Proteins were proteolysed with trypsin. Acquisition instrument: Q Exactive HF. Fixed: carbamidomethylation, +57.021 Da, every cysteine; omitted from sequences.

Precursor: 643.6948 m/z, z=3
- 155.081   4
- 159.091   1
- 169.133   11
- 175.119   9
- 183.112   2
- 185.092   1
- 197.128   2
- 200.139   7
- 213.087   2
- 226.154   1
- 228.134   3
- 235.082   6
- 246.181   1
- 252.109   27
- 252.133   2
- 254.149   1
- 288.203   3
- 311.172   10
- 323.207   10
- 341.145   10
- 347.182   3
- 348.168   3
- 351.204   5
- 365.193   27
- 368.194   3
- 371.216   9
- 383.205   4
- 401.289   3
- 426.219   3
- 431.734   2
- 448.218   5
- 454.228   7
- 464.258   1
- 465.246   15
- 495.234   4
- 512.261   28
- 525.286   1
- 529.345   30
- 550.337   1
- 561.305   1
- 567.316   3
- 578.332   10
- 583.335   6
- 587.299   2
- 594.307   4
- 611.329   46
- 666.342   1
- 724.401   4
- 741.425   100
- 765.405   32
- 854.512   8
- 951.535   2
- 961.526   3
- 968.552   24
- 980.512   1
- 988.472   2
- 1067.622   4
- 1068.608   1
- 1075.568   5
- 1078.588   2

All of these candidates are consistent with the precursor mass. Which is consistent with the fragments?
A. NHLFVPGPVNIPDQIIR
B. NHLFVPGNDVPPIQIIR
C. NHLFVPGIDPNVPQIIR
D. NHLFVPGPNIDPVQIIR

Answer: A, NHLFVPGPVNIPDQIIR. b and y ions that find a matching peak: 18 for A, 10 for B, 10 for C and 12 for D.

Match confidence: 99%
Fragment assignments:
mz,ion
175.119,y1+
288.203,y2+
401.289,y3+
529.345,y4+
741.425,y6+
371.216,y6++
854.512,y7+
968.552,y8+
1067.622,y9+
252.109,b2+
365.193,b3+
512.261,b4+
611.329,b5+
765.405,b7+
383.205,b7++
431.734,b8++
961.526,b9+
1075.568,b10+
724.401,y6-NH3+
235.082,b2-NH3+
347.182,b3-H2O+
348.168,b3-NH3+
495.234,b4-NH3+
594.307,b5-NH3+
583.335,a5+
155.081,int. PG
169.133,int. VP-CO
185.092,int. PD-CO
197.128,int. VP
200.139,int. NI-CO
213.087,int. PD
228.134,int. NI
252.133,int. PGP
254.149,int. VPG
311.172,int. PVN
341.145,int. PDQ
351.204,int. VPGP
368.194,int. GPVN
454.228,int. IPDQ
465.246,int. PGPVN
567.316,int. PDQII
578.332,int. PGPVNI